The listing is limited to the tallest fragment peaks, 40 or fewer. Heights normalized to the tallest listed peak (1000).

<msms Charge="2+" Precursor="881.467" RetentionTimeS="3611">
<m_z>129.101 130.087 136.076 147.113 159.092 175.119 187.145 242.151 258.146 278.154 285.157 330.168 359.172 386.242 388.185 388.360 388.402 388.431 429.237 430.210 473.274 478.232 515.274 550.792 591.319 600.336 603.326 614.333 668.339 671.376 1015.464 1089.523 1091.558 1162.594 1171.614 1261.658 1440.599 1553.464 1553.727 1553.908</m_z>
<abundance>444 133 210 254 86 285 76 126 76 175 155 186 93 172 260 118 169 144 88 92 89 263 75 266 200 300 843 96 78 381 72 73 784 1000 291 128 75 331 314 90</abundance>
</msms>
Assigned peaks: [(129.101, "y1-H2O"), (130.087, "y1-NH3"), (147.113, "y1"), (278.154, "y2"), (359.172, "int. PFN"), (388.185, "b4"), (430.210, "int. APFN"), (478.232, "y4"), (515.274, "b10^2"), (550.792, "b11^2"), (591.319, "y5"), (600.336, "b6"), (614.333, "int. PFNAAL"), (671.376, "b7"), (1091.558, "y10"), (1162.594, "y11"), (1171.614, "b12"), (1261.658, "y12")]
Peptide: KGSDLVAPFNAALAEMK (secure, 99%)
PTMs: none
Elemental formula: C78H128N20O24S
Theoretical neutral mass: 1760.9131 Da
Matched intensity: 58%
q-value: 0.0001
Protein: ABC transporter, substrate-binding protein, family 3 (TPHV1_150011, A0A0B7GR98)
Protein positions: 235-251
Residues whose order the peaks leave open: K1-D4, P8-N10, A14-E15

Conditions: The sample: organism: Treponema phagedenis; material: cell pellet. The protease used was trypsin. The experiment used Q Exactive as its mass spectrometer.